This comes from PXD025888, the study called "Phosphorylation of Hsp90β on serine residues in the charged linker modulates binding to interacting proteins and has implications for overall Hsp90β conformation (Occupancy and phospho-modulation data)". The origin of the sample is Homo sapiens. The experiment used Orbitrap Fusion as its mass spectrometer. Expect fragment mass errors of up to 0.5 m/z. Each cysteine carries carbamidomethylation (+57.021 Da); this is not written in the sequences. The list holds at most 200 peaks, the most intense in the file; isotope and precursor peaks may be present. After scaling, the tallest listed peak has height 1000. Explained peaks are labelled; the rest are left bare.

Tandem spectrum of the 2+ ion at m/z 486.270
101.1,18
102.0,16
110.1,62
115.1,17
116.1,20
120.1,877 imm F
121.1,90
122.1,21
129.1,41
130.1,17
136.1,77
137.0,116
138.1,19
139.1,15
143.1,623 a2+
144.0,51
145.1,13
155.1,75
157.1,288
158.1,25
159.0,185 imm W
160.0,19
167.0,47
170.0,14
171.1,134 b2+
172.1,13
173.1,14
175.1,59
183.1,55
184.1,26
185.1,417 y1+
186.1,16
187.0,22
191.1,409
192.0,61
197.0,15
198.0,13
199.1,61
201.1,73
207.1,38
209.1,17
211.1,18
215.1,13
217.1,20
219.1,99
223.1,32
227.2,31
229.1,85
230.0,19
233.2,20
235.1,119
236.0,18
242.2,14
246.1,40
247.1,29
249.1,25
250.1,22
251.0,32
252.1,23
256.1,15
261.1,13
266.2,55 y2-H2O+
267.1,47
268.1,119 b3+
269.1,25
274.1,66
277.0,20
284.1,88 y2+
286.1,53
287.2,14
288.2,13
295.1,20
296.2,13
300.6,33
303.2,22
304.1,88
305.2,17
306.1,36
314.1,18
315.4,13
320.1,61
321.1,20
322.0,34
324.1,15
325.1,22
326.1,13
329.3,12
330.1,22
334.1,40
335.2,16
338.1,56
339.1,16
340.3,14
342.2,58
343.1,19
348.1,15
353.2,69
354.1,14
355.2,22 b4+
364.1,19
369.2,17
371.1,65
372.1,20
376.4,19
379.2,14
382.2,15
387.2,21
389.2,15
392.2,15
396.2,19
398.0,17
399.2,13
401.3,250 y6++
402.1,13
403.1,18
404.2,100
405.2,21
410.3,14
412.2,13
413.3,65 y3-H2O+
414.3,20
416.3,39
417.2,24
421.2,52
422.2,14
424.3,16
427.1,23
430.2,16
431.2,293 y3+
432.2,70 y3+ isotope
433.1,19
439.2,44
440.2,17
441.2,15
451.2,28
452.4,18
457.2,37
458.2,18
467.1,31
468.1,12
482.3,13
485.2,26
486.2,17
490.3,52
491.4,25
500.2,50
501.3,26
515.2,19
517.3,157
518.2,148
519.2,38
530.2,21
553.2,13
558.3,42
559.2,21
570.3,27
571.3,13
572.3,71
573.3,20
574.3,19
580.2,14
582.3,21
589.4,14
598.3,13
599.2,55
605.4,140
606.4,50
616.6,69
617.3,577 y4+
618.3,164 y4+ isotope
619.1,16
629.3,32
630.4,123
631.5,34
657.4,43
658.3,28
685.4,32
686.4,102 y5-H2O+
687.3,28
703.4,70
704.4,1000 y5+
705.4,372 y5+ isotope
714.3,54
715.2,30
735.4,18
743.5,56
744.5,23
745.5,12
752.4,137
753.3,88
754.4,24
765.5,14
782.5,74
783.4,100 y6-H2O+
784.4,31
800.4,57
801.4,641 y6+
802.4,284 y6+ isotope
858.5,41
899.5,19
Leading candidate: AVPSWFVR[+10.0083]
Probability correct: 99%
Could also be: n/a
PTMs: a heavy SILAC label on R8
Molecular formula: C41[13C]6H68N8[15N]4O10
Share of listed intensity explained: 49%
Bonds covered: 6 of 7
Protein: Isoleucine--tRNA ligase, cytoplasmic (IARS1, P41252)
Residues: 411-418
Organism: Homo sapiens
Precursor neutral mass: 970.525 Da
Residues whose order the peaks leave open: A1-V2